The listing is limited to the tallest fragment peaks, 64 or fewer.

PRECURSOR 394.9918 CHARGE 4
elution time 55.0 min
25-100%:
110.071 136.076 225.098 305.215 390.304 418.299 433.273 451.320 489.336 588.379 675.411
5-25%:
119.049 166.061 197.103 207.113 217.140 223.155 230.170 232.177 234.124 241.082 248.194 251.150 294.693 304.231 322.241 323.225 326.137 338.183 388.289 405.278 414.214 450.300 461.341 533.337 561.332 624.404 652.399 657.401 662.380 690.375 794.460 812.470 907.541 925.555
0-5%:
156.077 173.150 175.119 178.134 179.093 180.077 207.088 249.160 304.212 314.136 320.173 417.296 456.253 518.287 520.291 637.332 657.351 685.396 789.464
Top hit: (tmtpro)-LAYLHSHK(tmtpro)
Confidence in the match: very strong
Also possible: n/a
Modified residues: a TMTpro tag on the N-terminus and a TMTpro tag on K8; Elemental formula: C61[13C]14H119N15[15N]4O17; Theoretical neutral mass: 1575.9382 Da; Share of listed intensity explained: 72%; Bonds covered: 7 of 7; Source protein: Ras GTPase-activating-like protein IQGAP1 (Iqgap1, Q9JKF1); Species: Mus musculus; Observed mass: 1575.938 Da; Order not shown by the fragments: none
Fragment matches: 110.071 imm. H, 136.076 imm. Y, 197.103 int HS-CO, 207.088 int HS-H2O, 223.155 int LH-CO, 225.098 int HS, 251.150 int LH, 294.693 y(2)++, 305.215 whole tag, 320.173 int LHS-H2O, 338.183 int LHS, 390.304 a(1), 414.214 int YLH, 418.299 b(1), 451.320 y(1), 461.341 a(2), 489.336 b(2), 588.379 y(2), 624.404 a(3), 652.399 b(3), 657.401 y(3)-H2O, 675.411 y(3), 794.460 y(4)-H2O, 812.470 y(4), 907.541 y(5)-H2O, 925.555 y(5)

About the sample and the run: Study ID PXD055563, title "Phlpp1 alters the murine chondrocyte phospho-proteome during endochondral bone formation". Biological source: Mus musculus. Sample details: material: chondrocytes; extract: total protein (unenriched); fraction: 09. Proteins were cut into peptides with trypsin. Instrument used: Orbitrap Fusion Lumos.